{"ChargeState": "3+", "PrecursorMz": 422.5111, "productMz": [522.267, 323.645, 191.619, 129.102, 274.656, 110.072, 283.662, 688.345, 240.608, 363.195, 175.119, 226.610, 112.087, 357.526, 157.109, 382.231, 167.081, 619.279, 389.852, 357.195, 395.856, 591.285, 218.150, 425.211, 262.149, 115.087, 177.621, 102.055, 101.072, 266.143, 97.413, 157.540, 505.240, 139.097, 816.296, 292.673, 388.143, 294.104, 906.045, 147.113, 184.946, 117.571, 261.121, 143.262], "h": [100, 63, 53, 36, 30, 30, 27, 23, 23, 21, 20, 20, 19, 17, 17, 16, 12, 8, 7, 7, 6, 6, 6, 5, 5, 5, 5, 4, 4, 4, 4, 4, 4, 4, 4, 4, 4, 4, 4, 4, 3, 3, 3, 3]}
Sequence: RRS[Phospho]PS[Phospho]PYSR (high, 99%)
Modified residues: phosphorylation on S3 and phosphorylation on S5; Calculated mass: 1264.5115 Da; Precursor mass error: -0.0 ppm; Cleavages seen: 6 of 8; Precursor neutral mass: 1264.511 Da; Residues whose order the peaks leave open: P4-S5
Labelled peaks:
175.119	y1
262.149	y2
425.211	y3
522.267	y4
157.109	b2^2
240.608	b3^2
505.240	y4-NH3
591.285	y5-H3PO4
688.345	y6-H3PO4
382.231	b3-H3PO4
191.619	b3-H3PO4^2
323.645	b5-H3PO4^2
389.852	parent-H3PO4^3
261.121	internal PY
112.087	imm R-NH3

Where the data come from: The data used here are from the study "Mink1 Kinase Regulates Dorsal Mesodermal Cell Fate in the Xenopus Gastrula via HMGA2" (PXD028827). The specimen is from Xenopus tropicalis. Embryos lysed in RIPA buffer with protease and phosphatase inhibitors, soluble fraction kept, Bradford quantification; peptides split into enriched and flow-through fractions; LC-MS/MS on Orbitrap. Recorded for this sample: material: whole embryo lysate, soluble fraction; genotype: mink1 crispant; treatment: Cas9 with mink1 sgRNA injection; time: stage 10. Analysis was carried out on LTQ Orbitrap Elite.